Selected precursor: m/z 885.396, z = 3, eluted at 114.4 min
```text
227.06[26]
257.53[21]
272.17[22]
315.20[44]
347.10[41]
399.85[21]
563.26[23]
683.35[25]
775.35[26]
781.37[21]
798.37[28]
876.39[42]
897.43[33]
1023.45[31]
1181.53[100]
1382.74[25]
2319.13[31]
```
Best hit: (ac)-LLNNWDVC(cam)ADMVGTFTDTEDPAK (prob. 0.35)
Neutral mass: 2653.166 Da
Identified fragments:
y3: 315.20
int. C(cam)AD: 347.10
b5: 683.35
y7: 775.35
b6-NH3: 781.37
b6: 798.37
y8: 876.39
b7: 897.43
y9: 1023.45
y11: 1181.53

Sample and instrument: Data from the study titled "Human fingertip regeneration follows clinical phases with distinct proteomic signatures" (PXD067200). Sample source (organism): Homo sapiens. The sample: material: wound fluid; clinical group: fingertip amputation wound; treatment: silicone finger cap. Peptides were produced with trypsin as the protease. MS used: Q Exactive HF.